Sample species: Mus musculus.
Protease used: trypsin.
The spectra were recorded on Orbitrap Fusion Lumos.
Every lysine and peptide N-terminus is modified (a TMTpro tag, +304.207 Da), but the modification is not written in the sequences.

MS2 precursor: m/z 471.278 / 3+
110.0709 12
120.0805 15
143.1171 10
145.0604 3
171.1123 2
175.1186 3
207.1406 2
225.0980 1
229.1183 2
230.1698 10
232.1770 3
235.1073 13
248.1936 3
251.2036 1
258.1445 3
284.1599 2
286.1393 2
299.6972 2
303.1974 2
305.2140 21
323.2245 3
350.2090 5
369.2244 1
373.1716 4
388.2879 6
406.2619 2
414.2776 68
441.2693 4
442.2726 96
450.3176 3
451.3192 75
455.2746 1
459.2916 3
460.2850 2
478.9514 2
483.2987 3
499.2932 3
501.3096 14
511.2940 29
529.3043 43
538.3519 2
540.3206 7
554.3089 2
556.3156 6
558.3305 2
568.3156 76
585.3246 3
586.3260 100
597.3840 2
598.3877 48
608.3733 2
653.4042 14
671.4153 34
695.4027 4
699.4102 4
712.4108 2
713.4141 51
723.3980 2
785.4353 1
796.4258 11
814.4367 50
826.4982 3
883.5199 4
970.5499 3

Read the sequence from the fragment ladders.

Precursor (3+) at m/z 471.278: neutral mass 1410.812 Da.

Reading the y ions from the C-terminus, with water plus a proton (19.018) as the start:
y1 451.3192: +432.3014 = K(+304.21)
y2 598.3877: +147.0685 = F
y3 713.4141: +115.0264 = D
y4 826.4982: +113.0841 = L/I
y5 883.5199: +57.0217 = G
y6 970.5499: +87.0300 = S
The last y ion falls 441.27 short of MH+, which corresponds to H with the terminal +304.21

b series, read from the N-terminus, beginning at a proton (1.007):
b1 442.2726: +441.2653 = H with the terminal +304.21
b2 529.3043: +87.0317 = S
b3 586.3260: +57.0217 = G
b4 699.4102: +113.0842 = L/I
b5 814.4367: +115.0265 = D
From the final b ion to the whole peptide (MH+ minus water): 579.37 = maybe F + K(+304.21); order not shown

HSGIDFK is the matched peptide, and its calculated mass is 1410.812 Da. These steps cannot tell L from I.

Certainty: very high, 99%
Interpreted peaks: y1 (451.3192); y2 (598.3877); y2^2+ (299.6972); y3 (713.4141); y4 (826.4982); y5 (883.5199); y6 (970.5499); b1 (442.2726); b2 (529.3043); b3 (586.3260); b4 (699.4102); b4^2+ (350.2090); b5 (814.4367); y3-18 (695.4027); b2-18 (511.2940); b3-18 (568.3156); b5-18 (796.4258); a1 (414.2776); a2 (501.3096); a3 (558.3305); a4 (671.4153); GI-28 internal (143.1171); SG internal (145.0604); GI internal (171.1123); ID internal (229.1183); SGI internal (258.1445); GID internal (286.1393); SGID internal (373.1716); imm H (110.0709); imm F (120.0805); cleaved tag (305.2140)